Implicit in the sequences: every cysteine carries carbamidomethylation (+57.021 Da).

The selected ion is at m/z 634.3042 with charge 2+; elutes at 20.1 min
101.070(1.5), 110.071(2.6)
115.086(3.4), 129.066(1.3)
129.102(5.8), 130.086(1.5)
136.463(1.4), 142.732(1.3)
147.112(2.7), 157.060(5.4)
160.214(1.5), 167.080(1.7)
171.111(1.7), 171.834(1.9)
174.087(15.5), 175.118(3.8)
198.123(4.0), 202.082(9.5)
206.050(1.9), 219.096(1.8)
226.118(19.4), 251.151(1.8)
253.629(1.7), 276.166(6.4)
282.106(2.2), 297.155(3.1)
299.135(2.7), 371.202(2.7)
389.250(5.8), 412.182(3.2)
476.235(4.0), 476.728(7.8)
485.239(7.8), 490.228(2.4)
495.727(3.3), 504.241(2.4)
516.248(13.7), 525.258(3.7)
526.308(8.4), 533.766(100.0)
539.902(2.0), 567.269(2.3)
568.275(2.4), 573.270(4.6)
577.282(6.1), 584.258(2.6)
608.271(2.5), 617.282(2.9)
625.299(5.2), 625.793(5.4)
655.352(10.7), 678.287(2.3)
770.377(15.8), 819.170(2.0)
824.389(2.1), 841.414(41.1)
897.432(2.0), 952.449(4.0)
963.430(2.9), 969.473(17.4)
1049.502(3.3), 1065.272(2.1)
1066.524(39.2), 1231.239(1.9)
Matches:
* NSPQADEHLTR	99%
Modifications: none
Molecular formula: C51H82N18O20
Theoretical neutral mass: 1266.5953 Da
Matched intensity: 81%
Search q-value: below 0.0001
Measured neutral mass: 1266.594 Da
Annotation: 101.07 is imm(Q), 110.07 is imm(H), 174.09 is a2, 175.12 is y1, 198.12 is int. PQ-28, 202.08 is b2, 226.12 is int. PQ, 251.15 is int. HL, 276.17 is y2, 282.11 is b3-17, 297.16 is int. PQA, 299.14 is b3, 389.25 is y3, 412.18 is int. PQAD, 476.24 is y8-18^2+, 476.73 is y8-17^2+, 485.24 is y8^2+, 525.26 is y9-17^2+, 526.31 is y4, 533.77 is y9^2+, 568.28 is y10-18^2+, 577.28 is y10^2+, 625.30 is precursor-18^2+, 625.79 is precursor-17^2+, 655.35 is y5, 678.29 is int. PQADEH, 770.38 is y6, 824.39 is y7-17, 841.41 is y7, 952.45 is y8-17, 969.47 is y8, 1049.50 is y9-17, 1066.52 is y9

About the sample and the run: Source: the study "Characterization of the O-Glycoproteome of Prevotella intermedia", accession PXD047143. Biological source: Prevotella intermedia ATCC 25611 = DSM 20706. Conditions of this sample: strain: ATCC 25611. Protease: trypsin. For these measurements the instrument was Orbitrap Fusion Lumos.